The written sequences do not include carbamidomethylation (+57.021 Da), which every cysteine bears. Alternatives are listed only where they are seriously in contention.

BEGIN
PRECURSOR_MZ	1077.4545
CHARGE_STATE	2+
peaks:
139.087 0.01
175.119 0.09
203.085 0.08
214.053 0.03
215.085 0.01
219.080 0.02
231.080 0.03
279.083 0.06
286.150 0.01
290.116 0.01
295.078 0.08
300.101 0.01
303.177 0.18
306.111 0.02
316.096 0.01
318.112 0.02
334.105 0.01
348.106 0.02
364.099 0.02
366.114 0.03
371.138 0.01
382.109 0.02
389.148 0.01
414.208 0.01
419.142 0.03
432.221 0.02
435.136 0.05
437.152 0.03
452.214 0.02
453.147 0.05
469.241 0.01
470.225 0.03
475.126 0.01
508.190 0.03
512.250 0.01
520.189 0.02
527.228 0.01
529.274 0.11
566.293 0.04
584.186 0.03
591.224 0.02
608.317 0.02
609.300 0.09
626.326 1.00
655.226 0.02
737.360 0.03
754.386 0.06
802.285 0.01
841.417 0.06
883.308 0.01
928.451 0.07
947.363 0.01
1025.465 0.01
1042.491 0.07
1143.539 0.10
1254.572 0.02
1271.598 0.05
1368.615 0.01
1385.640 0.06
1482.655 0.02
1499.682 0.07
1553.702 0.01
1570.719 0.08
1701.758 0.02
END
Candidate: M[Oxidation]M[Oxidation]SAMANNQTNSSQPPEQR (probable) or MM[Oxidation]SAM[Oxidation]ANNQTNSSQPPEQR (outside chance)
Same sequence; the site is what is uncertain.
Molecular formula: C82H136N28O34S3 | Theoretical neutral mass: 2152.8936 Da | Precursor mass error: +0.4 ppm | Bond coverage: 17 of 18 | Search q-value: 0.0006 | Measured neutral mass: 2152.894 Da
Ion assignments, taking the likeliest candidate: 175.119 y1, 203.085 internal-AM, 231.080 b2-CH4SO, 286.150 y2-NH3, 290.116 internal-SAM, 295.078 b2, 303.177 y2, 306.111 internal-M[Oxidation]SA, 318.112 b3-CH4SO, 364.099 b3-H2O, 382.109 b3, 389.148 b4-CH4SO, 414.208 y3-H2O, 432.221 y3, 435.136 b4-H2O, 437.152 internal-M[Oxidation]SAM, 452.214 internal-QPPE, 453.147 b4, 512.250 y4-NH3, 520.189 b5-CH4SO, 529.274 y4, 584.186 b5, 591.224 b6-CH4SO, 608.317 y5-H2O, 609.300 y5-NH3, 626.326 y5, 655.226 b6, 737.360 y6-NH3, 754.386 y6, 841.417 y7, 883.308 b8, 928.451 y8, 1025.465 y9-NH3, 1042.491 y9, 1143.539 y10, 1254.572 y11-NH3, 1271.598 y11, 1368.615 y12-NH3, 1385.640 y12, 1482.655 y13-NH3, 1499.682 y13, 1553.702 y14-NH3, 1570.719 y14, 1701.758 y15

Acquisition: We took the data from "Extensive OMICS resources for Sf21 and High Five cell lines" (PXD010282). The study's record names Spodoptera frugiperda and Trichoplusia ni. Sample conditions: strain: Sf21; material: cells; extract: tryptic peptides, high pH reversed-phase prefractionated; method: MaxQuant Andromeda peak list, HCD FTMS. Cleavage enzyme: trypsin. These are deconvoluted peaks, so an ion of higher charge, the precursor included, can appear at its 1+ m/z.